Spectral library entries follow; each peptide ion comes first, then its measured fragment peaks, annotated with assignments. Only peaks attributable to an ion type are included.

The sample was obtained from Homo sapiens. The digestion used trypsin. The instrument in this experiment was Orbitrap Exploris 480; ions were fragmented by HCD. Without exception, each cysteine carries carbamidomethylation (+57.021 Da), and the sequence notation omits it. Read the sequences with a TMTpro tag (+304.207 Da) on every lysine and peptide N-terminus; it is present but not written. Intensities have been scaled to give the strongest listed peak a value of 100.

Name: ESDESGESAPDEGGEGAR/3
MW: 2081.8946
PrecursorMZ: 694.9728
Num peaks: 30
112.087 18 immonium R-NH3
145.061 10 SG internal
158.092 13 y1-NH3
159.076 10 SA internal
175.119 100 y1
185.092 19 PD-CO internal
187.071 24 GE internal
199.072 23 ES-H2O internal
213.087 36 PD internal
217.082 9 ES internal
245.077 15 DE internal
303.178 28 y3
305.215 13 whole tag
324.119 9 PDE-H2O internal
342.130 18 PDE internal
434.257 29 b1
444.196 12 y9++
489.243 9 y5
521.289 16 b2
546.264 45 y6
636.316 68 b3
657.294 10 y7-H2O
675.306 60 y7
737.363 14 a4
765.359 51 b4
790.332 40 y8
852.392 34 b5
887.385 94 y9
909.412 27 b6
1045.454 14 y11
Conf.: high

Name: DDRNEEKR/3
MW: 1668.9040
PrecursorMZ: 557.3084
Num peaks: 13
112.087 15 immonium R-NH3
158.092 14 y1-NH3
175.119 100 y1
305.214 6 whole tag
420.241 18 b1
459.220 4 b5-NH3++
535.269 10 b2
551.305 9 precursor-H2O+++
559.816 4 y6-NH3++
568.329 12 y6++
607.420 5 y2
617.330 6 y7-NH3++
625.843 15 y7++
Conf.: fairly high